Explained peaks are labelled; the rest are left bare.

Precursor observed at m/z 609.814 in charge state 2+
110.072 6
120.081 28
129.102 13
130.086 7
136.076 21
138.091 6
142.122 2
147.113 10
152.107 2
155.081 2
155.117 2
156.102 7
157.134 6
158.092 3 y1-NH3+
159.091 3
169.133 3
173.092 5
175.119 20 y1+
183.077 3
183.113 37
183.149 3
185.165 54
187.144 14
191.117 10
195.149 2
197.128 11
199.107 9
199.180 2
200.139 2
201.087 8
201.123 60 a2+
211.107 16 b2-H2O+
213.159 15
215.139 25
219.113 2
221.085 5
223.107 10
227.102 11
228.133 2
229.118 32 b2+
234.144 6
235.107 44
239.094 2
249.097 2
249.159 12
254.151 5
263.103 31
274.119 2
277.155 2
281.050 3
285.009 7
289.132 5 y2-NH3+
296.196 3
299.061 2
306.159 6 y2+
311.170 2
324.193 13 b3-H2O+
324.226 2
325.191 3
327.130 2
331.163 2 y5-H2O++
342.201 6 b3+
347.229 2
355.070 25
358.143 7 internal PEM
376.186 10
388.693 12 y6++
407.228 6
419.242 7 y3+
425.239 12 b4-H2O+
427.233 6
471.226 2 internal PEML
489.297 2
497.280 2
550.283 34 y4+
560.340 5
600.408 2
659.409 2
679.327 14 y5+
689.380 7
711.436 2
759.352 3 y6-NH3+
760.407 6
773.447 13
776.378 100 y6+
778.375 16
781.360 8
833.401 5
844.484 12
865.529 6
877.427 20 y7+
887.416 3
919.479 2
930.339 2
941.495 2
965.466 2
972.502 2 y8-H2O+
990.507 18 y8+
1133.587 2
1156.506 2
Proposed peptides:
* EVLTPEMLMR	99%
Modified residues: none
Calculated monoisotopic mass: 1217.6148 Da
Share of listed intensity explained: 38%
Bonds covered: 8 of 9
Stretches of unproven order: E1-V2

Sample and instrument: Sample organism: Homo sapiens. Fragmentation = HCD.